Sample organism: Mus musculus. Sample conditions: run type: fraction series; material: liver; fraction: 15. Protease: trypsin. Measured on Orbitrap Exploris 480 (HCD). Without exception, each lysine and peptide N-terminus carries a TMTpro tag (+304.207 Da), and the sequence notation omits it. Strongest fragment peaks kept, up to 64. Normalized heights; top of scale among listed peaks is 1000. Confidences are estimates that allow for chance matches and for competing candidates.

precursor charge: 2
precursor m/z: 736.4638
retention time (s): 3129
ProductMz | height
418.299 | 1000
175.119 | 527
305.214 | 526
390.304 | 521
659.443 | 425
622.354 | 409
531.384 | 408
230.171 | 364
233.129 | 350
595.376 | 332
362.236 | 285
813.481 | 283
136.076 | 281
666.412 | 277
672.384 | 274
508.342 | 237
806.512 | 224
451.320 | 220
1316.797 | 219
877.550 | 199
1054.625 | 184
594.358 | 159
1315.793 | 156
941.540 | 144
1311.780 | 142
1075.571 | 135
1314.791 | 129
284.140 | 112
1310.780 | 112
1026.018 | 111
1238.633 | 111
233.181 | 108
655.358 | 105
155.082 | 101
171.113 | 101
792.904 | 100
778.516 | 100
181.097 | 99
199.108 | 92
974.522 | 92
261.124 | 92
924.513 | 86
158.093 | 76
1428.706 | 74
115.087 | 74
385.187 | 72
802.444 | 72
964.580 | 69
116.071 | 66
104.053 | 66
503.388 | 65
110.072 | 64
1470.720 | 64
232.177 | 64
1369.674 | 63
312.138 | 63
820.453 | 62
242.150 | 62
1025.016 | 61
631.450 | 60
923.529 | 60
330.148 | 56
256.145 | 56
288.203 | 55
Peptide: IIQFASGK [0.99]
Molecular formula: C56[13C]14H116N12[15N]4O17
Precursor mass error: +5.1 ppm
Share of listed intensity explained: 48%
Bond coverage: 7 of 7
Fragment assignments:
| m/z | ion |
|---|---|
| 242.15 | int(IQ) |
| 305.21 | whole tag |
| 390.30 | a1 |
| 418.30 | b1 |
| 451.32 | y1 |
| 503.39 | a2 |
| 508.34 | y2 |
| 531.38 | b2 |
| 595.38 | y3 |
| 631.45 | a3 |
| 659.44 | b3 |
| 666.41 | y4 |
| 778.52 | a4 |
| 806.51 | b4 |
| 813.48 | y5 |
| 877.55 | b5 |
| 923.53 | y6-H2O |
| 924.51 | y6-NH3 |
| 941.54 | y6 |
| 964.58 | b6 |
| 1054.63 | y7 |